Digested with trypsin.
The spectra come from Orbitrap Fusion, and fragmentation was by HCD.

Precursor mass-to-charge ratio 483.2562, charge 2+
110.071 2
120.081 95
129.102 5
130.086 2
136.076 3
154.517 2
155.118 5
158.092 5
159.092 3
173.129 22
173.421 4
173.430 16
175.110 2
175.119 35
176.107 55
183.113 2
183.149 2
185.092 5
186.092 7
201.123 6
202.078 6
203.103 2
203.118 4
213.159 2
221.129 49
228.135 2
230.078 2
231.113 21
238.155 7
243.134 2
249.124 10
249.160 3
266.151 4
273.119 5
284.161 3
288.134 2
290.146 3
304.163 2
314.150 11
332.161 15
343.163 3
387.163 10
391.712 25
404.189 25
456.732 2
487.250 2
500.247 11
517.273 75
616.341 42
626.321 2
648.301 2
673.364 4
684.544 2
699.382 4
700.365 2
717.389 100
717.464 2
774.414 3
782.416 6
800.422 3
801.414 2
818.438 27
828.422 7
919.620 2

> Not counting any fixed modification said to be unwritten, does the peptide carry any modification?
The answer is no.

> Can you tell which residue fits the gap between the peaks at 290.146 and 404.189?
The gap is 114.043, which matches asparagine (N), residue mass 114.043.

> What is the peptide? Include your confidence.
FTTVLNDR, probability 0.99

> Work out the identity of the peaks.
F immonium	120.08
y(1)-17	158.09
int. TV-28	173.13
int. TT-28	175.11
y(1)	175.12
int. TV-18	183.11
int. TT-18	185.09
int. TV	201.12
int. TT	203.10
int. VL	213.16
a(2)	221.13
int. LN	228.14
int. ND	230.08
b(2)-18	231.11
b(2)	249.12
y(2)-17	273.12
y(2)	290.15
b(3)-18	332.16
int. LND	343.16
y(3)-17	387.16
y(3)	404.19
y(4)-17	500.25
y(4)	517.27
y(5)	616.34
y(6)-18	699.38
y(6)-17	700.37
y(6)	717.39
y(7)-18	800.42
y(7)-17	801.41
y(7)	818.44

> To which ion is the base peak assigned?
m/z 717.389 is labelled y(6), which refers to the last 6 residues (TVLNDR), charge 1+.

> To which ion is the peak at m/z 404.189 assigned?
The peak at m/z 404.189 is the ion y(3), which here means the last 3 residues (NDR), charge 1+.